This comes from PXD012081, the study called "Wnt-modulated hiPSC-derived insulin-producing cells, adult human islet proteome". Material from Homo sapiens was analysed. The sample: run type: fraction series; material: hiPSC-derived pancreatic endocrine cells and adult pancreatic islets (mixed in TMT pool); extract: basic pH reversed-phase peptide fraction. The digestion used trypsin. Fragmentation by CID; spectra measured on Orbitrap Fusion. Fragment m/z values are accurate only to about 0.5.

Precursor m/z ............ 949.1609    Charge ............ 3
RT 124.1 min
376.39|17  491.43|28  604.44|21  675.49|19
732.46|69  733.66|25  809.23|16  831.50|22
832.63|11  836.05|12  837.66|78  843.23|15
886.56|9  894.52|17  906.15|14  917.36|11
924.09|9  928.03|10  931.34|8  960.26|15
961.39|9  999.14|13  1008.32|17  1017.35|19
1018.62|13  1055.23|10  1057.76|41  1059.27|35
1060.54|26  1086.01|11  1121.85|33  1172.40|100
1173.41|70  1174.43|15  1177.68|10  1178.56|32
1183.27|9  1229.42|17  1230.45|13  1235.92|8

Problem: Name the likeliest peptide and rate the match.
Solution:
* [TMT6plex]-MLGEDGQVIGPSQESAGEVGALDK[TMT6plex], probability 0.99

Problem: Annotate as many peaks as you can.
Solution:
* 376.39 = y1
* 491.43 = y2
* 604.44 = y3
* 675.49 = y4
* 732.46 = y5
* 831.50 = y6
* 1017.35 = y8
* 809.23 = y14^2
* 837.66 = y15^2
* 1059.27 = b8
* 1172.40 = b9
* 1229.42 = b10
* 836.05 = b14^2
* 1008.32 = b18^2
* 1057.76 = b19^2
* 1086.01 = b20^2
* 1121.85 = b21^2
* 1178.56 = b22^2
* 1235.92 = b23^2
* 960.26 = b7 or y7
* 733.66 = y5 iso1
* 832.63 = y6 iso1
* 1173.41 = b9 iso1
* 1230.45 = b10 iso1

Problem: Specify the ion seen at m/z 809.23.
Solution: What appears at m/z 809.23 is y14^2, namely the last 14 residues (PSQESAGEVGALDK), charge 2+.

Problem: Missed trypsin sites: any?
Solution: Count: 0.

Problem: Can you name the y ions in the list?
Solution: y1, y2, y3, y4, y5, y6, y8, y14 and y15.

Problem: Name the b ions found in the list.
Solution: b8, b9, b10, b14, b18, b19, b20, b21, b22 and b23.